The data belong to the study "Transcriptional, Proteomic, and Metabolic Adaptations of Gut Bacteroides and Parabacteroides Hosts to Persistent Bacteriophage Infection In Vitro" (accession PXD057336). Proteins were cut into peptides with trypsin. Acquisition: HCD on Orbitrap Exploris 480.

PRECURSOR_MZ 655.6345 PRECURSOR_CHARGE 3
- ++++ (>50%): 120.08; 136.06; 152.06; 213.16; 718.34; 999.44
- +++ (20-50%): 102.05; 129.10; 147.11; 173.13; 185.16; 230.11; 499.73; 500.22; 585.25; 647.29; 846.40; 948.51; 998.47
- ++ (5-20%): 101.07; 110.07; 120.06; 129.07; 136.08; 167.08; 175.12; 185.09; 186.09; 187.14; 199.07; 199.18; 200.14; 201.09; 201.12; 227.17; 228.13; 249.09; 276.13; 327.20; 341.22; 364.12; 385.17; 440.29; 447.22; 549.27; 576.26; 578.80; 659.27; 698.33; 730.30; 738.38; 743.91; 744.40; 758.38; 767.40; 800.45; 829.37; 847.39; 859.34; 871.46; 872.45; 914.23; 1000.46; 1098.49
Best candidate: [-17.0265]-QYPSEAAELFQAAEDNAK (0.99)
PTMs: cyclisation to pyroglutamate on the N-terminus; Calculated mass: 1963.8800 Da; Explained intensity: 34%; Bonds covered: 9 of 17; Precursor neutral mass: 1963.882 Da
Annotation: 101.07 = Imm-Q, 102.05 = Imm-E, 120.08 = Imm-F, 129.10 = y1-H2O+, 136.08 = Imm-Y, 147.11 = y1+, 200.14 = y2-H2O+, 201.12 = y2-NH3+, 385.17 = int PSEA, 447.22 = y4+, 576.26 = y5+, 585.25 = int PSEAAE, 647.29 = y6+, 659.27 = b6+, 718.34 = y7+, 730.30 = b7+, 829.37 = y8-NH3+, 846.40 = y8+, 859.34 = b8+